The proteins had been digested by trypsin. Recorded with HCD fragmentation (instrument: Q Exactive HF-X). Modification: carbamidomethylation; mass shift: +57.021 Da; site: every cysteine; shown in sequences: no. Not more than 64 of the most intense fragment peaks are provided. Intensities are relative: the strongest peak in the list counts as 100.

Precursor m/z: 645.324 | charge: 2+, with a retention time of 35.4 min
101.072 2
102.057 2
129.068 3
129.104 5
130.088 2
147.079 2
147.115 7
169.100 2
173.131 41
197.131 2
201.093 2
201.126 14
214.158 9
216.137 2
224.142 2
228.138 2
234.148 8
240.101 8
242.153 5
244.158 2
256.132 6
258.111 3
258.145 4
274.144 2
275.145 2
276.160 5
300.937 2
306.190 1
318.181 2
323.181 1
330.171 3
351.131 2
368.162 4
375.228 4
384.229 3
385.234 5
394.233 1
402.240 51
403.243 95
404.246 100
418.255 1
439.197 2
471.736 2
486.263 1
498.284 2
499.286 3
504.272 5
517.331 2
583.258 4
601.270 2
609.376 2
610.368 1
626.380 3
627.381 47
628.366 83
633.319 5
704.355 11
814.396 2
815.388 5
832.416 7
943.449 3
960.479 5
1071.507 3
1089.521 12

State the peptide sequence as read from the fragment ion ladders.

Precursor m/z 645.324 at 2+ works out to 1288.633 Da neutral mass.

y ions, from the C-terminus, starting at water plus a proton (19.018):
y1 147.115: +128.097 = K
y2 276.160: +129.045 = E
y3 375.228: +99.068 = V
y4 504.272: +129.044 = E
y5 633.319: +129.047 = E
y6 704.355: +71.036 = A
y7 832.416: +128.061 = Q
y8 960.479: +128.063 = Q
y9 1089.521: +129.042 = E
Delta mass, final y ion to intact peptide (MH+): 200.12 = possibly L/I + S, or T + V (order not shown)

Stepping through the b ions from the N-terminus, beginning from a proton (1.007):
b2 201.126: +200.119 = possibly L/I + S, or T + V (order not shown)
b3 330.171: +129.045 = E

These singly charged ions give only part of the sequence: [200.119]EQQAEEVEK.

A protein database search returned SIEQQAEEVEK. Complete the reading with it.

Gap 200.119 -> SI (200.116)
The whole peptide comes to 1288.615 Da, against 1288.633 measured.

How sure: high
Labelled peaks:
immonium Q 101.072
immonium E 102.057
y_1-H2O 129.104
y_1-NH3 130.088
y_1 147.115
a_2 173.131
b_2 201.126
y_2-H2O 258.145
y_2 276.160
b_3 330.171
y_3 375.228
y_8-H2O++ 471.736
y_4-H2O 486.263
y_4 504.272
y_5 633.319
y_6 704.355
y_7-NH3 815.388
y_7 832.416
y_8-NH3 943.449
y_8 960.479
y_9-H2O 1071.507
y_9 1089.521